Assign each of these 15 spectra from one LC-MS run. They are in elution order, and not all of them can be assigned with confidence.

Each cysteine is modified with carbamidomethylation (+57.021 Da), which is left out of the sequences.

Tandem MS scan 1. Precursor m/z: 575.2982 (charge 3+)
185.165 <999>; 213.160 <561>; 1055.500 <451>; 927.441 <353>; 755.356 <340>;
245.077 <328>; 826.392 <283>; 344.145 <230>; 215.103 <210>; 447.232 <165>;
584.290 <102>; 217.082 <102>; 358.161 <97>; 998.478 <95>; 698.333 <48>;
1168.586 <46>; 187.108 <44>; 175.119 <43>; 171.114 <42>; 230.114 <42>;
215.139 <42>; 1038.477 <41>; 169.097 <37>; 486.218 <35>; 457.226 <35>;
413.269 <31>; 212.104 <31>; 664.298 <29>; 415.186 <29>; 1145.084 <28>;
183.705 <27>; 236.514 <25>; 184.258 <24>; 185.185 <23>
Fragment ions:
y1	175.119
y4	447.232
y5	584.290
y6	698.333
y7	755.356
y8	826.392
y9	927.441
y10	998.478
y11	1055.500
y12	1168.586
b2	213.160
y11-NH3	1038.477
a2	185.165
internal-LG	171.114
internal-VD-CO	187.108
internal-GAT-H2O	212.104
internal-VD	215.103
internal-DE-CO	217.082
internal-GAT	230.114
internal-DE	245.077
internal-VDE	344.145
internal-DEL	358.161
internal-DELG	415.186
Call: VLVDELGATAGNHSNAR - 99%
Share of listed intensity explained: 93%
Measured neutral mass: 1722.873 Da

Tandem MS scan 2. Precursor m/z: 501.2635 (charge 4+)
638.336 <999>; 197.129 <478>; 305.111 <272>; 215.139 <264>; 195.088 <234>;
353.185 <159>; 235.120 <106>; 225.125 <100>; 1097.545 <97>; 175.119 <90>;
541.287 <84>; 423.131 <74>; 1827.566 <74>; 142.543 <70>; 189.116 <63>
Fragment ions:
y1	175.119
y4	541.287
y5	638.336
y9	1097.545
b2-H2O	225.125
b3-H2O	353.185
a2	215.139
internal-GH	195.088
internal-PH	235.120
Call: ELQAAGHVVSVCLPHTQR - 60%
Measured neutral mass: 2001.025 Da

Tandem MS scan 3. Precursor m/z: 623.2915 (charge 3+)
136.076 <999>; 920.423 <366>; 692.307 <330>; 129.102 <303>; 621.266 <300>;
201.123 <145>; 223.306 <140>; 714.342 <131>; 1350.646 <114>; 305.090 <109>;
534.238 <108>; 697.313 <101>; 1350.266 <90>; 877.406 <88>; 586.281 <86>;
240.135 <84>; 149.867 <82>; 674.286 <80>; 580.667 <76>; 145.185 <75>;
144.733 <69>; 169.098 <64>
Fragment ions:
y4	534.238
y5	621.266
y6	692.307
y8	920.423
b5	586.281
b6	714.342
b7	877.406
y1-H2O	129.102
y6-H2O	674.286
b6-NH3	697.313
imm. Y	136.076
Call: NKLDDQYADLASEEEK - 90%
Share of listed intensity explained: 73%
Measured neutral mass: 1866.853 Da

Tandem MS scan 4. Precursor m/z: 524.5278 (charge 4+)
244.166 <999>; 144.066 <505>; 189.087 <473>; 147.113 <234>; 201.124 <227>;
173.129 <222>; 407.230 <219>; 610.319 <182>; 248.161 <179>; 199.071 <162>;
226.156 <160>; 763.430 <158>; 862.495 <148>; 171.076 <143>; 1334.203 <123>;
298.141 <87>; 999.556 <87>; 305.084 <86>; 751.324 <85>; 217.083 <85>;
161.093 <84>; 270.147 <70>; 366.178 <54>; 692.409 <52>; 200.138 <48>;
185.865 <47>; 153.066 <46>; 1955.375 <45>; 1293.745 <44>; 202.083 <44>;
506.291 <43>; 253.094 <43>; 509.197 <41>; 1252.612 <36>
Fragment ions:
y1	147.113
y2	244.166
y3	407.230
y4	506.291
y6	692.409
y7	763.430
y8	862.495
y9	999.556
b2	217.083
y2-H2O	226.156
b2-H2O	199.071
b3-H2O	298.141
a2	189.087
internal-TV-CO	173.129
internal-TV	201.124
internal-SN	202.083
internal-DH	253.094
internal-LDH	366.178
Call: DTVTSNLLDHHVASVVYPK - 99%
Share of listed intensity explained: 66%
Measured neutral mass: 2094.082 Da

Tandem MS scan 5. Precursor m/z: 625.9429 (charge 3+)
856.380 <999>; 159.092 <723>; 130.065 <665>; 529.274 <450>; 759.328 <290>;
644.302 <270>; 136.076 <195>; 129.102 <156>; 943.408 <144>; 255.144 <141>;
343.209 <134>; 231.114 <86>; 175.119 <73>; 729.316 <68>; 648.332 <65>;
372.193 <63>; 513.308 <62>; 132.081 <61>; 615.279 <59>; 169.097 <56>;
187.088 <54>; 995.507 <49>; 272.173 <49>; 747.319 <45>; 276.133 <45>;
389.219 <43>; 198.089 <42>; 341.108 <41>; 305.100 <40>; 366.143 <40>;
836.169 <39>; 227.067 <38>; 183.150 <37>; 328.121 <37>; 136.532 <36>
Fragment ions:
y1	175.119
y2	272.173
y3	343.209
y5	529.274
y6	644.302
y7	759.328
y8	856.380
y9	943.408
b2	276.133
b3	389.219
y2-NH3	255.144
b3-NH3	372.193
b5-H2O	615.279
b6-H2O	729.316
internal-AP	169.097
imm. W	159.092
Call: QFIEDNWSPDDGEAPR - 99%
Share of listed intensity explained: 67%
Measured neutral mass: 1874.807 Da

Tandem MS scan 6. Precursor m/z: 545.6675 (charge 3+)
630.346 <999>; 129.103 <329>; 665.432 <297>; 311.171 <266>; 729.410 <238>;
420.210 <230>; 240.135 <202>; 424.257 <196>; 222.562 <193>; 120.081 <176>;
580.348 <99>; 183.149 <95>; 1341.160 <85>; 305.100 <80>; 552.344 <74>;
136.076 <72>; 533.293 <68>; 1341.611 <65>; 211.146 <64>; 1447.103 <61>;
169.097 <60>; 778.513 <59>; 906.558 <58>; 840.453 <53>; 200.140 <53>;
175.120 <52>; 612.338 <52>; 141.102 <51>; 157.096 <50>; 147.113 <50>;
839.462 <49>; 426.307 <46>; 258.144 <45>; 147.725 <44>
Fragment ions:
y1	147.113
y4	420.210
y5	533.293
y6	630.346
y7	729.410
b7	665.432
b8	778.513
y1-H2O	129.103
y2-H2O	258.144
y6-H2O	612.338
y8-H2O	839.462
y8-NH3	840.453
internal-PA-CO	141.102
internal-PA	169.097
internal-IP-CO	183.149
internal-IP	211.146
internal-PAA	240.135
internal-PAAA	311.171
internal-PAAAI	424.257
Call: LKIPAAAIQVPLGSEK - 90%
Share of listed intensity explained: 74%
Measured neutral mass: 1633.981 Da

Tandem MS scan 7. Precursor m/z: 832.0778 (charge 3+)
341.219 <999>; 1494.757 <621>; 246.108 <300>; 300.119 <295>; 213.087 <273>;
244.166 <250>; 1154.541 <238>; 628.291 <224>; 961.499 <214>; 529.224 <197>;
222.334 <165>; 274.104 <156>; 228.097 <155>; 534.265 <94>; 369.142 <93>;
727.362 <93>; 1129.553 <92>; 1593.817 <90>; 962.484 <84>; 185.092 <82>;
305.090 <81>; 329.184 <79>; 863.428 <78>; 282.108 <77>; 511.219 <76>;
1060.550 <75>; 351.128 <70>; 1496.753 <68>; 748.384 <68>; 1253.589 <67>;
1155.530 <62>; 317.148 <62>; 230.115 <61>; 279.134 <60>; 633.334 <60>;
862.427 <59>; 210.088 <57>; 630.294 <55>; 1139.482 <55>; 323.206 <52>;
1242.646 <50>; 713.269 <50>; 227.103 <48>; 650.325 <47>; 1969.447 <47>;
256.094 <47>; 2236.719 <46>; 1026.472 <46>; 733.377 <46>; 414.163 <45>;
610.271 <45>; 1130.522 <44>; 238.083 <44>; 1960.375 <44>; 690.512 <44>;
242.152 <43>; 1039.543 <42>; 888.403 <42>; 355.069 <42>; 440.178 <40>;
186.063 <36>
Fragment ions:
y2	244.166
y3	341.219
y6	733.377
y7	862.427
y8	961.499
y9	1060.550
y13	1494.757
y14	1593.817
b3	274.104
y3-H2O	323.206
b3-H2O	256.094
b8-H2O	713.269
a3	246.108
internal-SP	185.092
internal-PD	213.087
internal-PE	227.103
internal-SAA	230.115
internal-AAV	242.152
internal-SPD-H2O	282.108
internal-SPD	300.119
internal-SSAA	317.148
internal-SAAV	329.184
internal-PDSSAA	529.224
internal-PEAHV	534.265
internal-PEAHVV	633.334
Call: [Acetyl]-SGSPDSSAAVVPEAHVVETYQPPK - 90%
Share of listed intensity explained: 62%
Measured neutral mass: 2493.212 Da

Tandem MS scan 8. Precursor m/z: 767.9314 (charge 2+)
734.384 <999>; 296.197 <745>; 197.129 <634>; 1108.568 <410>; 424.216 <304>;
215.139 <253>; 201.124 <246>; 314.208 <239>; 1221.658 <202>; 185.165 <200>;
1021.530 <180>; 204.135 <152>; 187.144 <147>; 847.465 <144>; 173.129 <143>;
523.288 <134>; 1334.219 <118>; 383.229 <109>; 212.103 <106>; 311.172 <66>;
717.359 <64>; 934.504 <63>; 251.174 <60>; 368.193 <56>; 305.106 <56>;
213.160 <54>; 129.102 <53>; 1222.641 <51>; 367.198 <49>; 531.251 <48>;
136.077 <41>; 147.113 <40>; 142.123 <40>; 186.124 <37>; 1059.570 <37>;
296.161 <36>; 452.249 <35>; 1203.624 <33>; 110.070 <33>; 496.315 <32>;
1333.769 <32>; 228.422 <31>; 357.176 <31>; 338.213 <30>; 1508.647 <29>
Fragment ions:
y1	147.113
y2	204.135
y3	367.198
y4	424.216
y5	523.288
y7	734.384
y8	847.465
y9	934.504
y10	1021.530
y11	1108.568
y12	1221.658
b2	215.139
b3	314.208
y1-H2O	129.102
y2-H2O	186.124
y7-NH3	717.359
b2-H2O	197.129
b3-H2O	296.197
b5-H2O	496.315
a2	187.144
internal-TV-CO	173.129
internal-VL-CO	185.165
internal-TV	201.124
internal-PN	212.103
internal-VL	213.160
internal-PNV	311.172
internal-PNVG	368.193
imm. Y	136.077
Call: ITVLSSSLPNVGYGK - 99%
Share of listed intensity explained: 88%
Measured neutral mass: 1533.848 Da

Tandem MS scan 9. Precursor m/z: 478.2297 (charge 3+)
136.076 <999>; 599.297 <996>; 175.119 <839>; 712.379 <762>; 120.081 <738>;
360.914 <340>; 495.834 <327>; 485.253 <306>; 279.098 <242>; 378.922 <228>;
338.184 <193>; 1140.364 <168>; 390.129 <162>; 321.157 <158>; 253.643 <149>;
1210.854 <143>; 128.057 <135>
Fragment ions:
y1	175.119
y2	338.184
y3	485.253
y4	599.297
y5	712.379
y2-NH3	321.157
internal-YD	279.098
imm. F	120.081
imm. Y	136.076
Call: EEYDAILNFYR - 99%
Share of listed intensity explained: 76%
Measured neutral mass: 1431.667 Da

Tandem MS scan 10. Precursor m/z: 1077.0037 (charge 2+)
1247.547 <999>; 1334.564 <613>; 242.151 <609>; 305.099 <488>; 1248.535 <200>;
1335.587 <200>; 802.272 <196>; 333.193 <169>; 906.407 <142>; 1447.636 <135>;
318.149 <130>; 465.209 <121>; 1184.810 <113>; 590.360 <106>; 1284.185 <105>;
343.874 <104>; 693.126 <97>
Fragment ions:
y2	333.193
y7	906.407
y10	1247.547
y11	1334.564
y12	1447.636
b2	242.151
Call: IQTSFELSPEDEDTDIWK - 90%
Share of listed intensity explained: 59%
Measured neutral mass: 2151.993 Da

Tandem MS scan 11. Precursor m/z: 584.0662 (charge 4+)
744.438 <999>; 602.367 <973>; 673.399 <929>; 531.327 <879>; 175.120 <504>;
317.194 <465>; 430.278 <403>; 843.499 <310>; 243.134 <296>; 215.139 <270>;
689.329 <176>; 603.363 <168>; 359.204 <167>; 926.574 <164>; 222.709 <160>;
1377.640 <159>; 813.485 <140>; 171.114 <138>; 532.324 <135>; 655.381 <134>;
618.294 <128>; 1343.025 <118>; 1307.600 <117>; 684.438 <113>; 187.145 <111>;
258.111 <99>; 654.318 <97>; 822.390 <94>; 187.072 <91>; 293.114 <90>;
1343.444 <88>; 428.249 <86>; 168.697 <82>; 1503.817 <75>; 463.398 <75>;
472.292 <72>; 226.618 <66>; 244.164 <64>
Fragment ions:
y1	175.120
y3	317.194
y4	430.278
y5	531.327
y6	602.367
y7	673.399
y8	744.438
y9	843.499
b2	293.114
b7	822.390
b11^2+	618.294
b13	1377.640
b13^2+	689.329
y7-H2O	655.381
internal-VA	171.114
internal-AD	187.072
internal-TL-CO	187.145
internal-TL	215.139
internal-ADA	258.111
Call: YEVHHGVNIADAAIVAAATLAAR - 99%
Share of listed intensity explained: 75%
Measured neutral mass: 2332.236 Da

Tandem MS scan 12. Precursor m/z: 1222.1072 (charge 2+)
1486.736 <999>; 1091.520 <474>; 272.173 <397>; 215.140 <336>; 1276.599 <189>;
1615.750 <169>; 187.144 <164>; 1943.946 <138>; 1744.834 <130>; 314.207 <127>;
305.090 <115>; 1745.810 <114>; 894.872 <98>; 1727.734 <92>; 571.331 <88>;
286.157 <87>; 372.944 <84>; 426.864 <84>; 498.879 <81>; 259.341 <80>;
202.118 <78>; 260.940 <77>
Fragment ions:
y2	272.173
y9	1091.520
y11	1276.599
y13	1486.736
y15	1744.834
y17	1943.946
b2	215.140
b3	314.207
b5	571.331
a2	187.144
internal-VW	286.157
Call: TIVWAQEEPLNAGPWSYTQPR - 90%
Share of listed intensity explained: 74%
Measured neutral mass: 2442.200 Da

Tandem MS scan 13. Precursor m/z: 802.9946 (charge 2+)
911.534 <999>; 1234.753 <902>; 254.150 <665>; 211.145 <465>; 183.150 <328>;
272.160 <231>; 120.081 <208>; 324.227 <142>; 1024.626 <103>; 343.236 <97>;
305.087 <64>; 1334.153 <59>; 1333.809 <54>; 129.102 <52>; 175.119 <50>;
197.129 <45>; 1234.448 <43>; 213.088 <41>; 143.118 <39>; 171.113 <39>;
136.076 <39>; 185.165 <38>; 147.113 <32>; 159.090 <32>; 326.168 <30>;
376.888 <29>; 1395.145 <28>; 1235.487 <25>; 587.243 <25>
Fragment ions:
y1	175.119
y9	911.534
y10	1024.626
y12	1234.753
y13	1333.809
b3	272.160
b3-H2O	254.150
internal-PL-CO	183.150
internal-VP	197.129
internal-PL	211.145
internal-PLL	324.227
Call: ASLVPLLPAGTPLTVR - 90%
Share of listed intensity explained: 81%
Measured neutral mass: 1603.975 Da

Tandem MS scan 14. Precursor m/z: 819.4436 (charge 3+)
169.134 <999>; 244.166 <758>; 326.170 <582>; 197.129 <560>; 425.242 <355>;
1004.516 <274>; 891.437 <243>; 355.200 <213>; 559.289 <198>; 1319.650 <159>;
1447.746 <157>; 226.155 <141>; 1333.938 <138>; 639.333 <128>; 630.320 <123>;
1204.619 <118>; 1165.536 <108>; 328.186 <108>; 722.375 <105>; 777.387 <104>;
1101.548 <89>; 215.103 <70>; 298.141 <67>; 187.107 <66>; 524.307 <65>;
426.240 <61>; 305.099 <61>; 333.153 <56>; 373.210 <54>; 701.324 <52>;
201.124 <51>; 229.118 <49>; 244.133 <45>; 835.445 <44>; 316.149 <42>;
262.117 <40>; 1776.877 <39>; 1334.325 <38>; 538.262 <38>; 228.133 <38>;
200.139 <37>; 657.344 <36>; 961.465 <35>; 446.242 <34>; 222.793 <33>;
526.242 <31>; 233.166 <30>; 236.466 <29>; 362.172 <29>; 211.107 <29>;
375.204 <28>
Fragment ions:
y2	244.166
y3	373.210
y3^2+	187.107
y4	559.289
y5	630.320
y6	777.387
y7	891.437
y8	1004.516
y10	1204.619
y11	1319.650
y12	1447.746
y3-H2O	355.200
a3	226.155
internal-VDT-H2O	298.141
internal-VDT	316.149
internal-PVE	326.170
internal-VEV	328.186
internal-NFA	333.153
internal-INF	375.204
internal-INFA	446.242
internal-PVEVV	524.307
internal-PVEVVD	639.333
Call: GVPVEVVDTIKDTVINFAWEPK - 90%
Share of listed intensity explained: 53%
Measured neutral mass: 2455.309 Da

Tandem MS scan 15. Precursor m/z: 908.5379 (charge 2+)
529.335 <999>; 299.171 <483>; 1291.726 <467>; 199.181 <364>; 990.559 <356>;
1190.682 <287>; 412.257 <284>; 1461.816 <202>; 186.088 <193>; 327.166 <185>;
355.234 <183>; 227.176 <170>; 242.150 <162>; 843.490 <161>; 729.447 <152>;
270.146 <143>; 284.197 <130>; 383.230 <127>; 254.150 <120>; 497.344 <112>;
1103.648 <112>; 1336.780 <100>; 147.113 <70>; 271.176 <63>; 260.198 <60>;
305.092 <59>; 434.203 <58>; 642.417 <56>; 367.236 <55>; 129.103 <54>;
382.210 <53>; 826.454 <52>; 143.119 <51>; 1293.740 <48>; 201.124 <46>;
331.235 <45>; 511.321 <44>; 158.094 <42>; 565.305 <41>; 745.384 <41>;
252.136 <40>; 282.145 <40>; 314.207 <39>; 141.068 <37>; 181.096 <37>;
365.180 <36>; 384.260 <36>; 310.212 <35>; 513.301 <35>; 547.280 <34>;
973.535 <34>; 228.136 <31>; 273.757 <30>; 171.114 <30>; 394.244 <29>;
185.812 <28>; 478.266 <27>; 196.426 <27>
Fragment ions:
y1	147.113
y2	260.198
y3	331.235
y5	529.335
y6	642.417
y7	729.447
y8	843.490
y9	990.559
y10	1103.648
y11	1190.682
y12	1291.726
y14	1461.816
b2	227.176
b3	355.234
b4	412.257
y1-H2O	129.103
y3-NH3	314.207
y5-H2O	511.321
y9-NH3	973.535
b4-H2O	394.244
a2	199.181
a4	384.260
internal-GI-CO	143.119
internal-QG-CO	158.094
internal-GI	171.114
internal-QG	186.088
internal-SL	201.124
internal-LQ	242.150
internal-PTA-H2O	252.136
internal-PTA	270.146
internal-LQG	299.171
internal-LPTA	383.230
Call: LLQGITSLFNSLPTALK - 99%
Share of listed intensity explained: 78%
Measured neutral mass: 1815.061 Da

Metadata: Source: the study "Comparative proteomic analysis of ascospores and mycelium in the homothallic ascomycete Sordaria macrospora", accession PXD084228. Sample origin: Sordaria macrospora. The study compares the proteomes of wild-type Sordaria macrospora sexual spores (ascospores) and vegetative mycelium to understand spore stress resistance. Three biological replicates per stage were analysed by label-free quantitative LC-MS after gel fractionation of each sample. Sample conditions: genotype: wild type; medium: SWG medium. The proteins underwent trypsin digestion. Acquired on Q Exactive HF with HCD.